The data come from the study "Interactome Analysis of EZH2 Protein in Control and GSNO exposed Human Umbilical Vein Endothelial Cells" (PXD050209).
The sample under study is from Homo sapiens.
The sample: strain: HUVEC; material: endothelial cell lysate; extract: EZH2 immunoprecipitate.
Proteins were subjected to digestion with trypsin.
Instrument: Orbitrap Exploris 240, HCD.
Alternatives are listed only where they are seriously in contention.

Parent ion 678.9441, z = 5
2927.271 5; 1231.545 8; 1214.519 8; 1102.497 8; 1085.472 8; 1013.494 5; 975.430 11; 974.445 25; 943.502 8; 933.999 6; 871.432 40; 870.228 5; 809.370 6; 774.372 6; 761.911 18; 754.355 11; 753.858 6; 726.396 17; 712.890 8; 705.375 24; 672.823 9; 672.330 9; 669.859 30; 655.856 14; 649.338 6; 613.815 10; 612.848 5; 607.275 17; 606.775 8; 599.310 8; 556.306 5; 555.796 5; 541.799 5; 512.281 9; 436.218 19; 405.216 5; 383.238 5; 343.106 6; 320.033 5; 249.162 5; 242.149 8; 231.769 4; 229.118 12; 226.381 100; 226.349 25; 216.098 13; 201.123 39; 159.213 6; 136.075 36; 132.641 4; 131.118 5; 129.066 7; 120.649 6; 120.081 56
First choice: DLGEEHFKGLVLIAFSQYLQQCPFDEHVK, highly likely
Modifications: none | Precursor error: +2.6 ppm | Share of listed intensity explained: 55% | Cleavages seen: 12 of 28 | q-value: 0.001 | Measured neutral mass: 3389.684 Da | Stretches of unproven order: D1-L2, G3-L12, F15-Q17, L19-Q20, F24-D25, H27-K29
Labelled peaks: 120.08 imm. F, 136.08 imm. Y, 201.12 a2, 216.10 internal SQ, 229.12 b2, 242.15 internal LQ, 383.24 y3, 405.22 internal QYL, 436.22 y7++, 512.28 y4, 606.78 y10-H2O++, 607.28 y10-NH3++, 669.86 b12++, 672.33 y11++, 726.40 b13++, 753.86 y12++, 761.91 b14++, 774.37 y6, 809.37 y13-NH3++, 871.43 y7, 934.00 b17-H2O++, 974.45 y8, 1085.47 y9-NH3, 1102.50 y9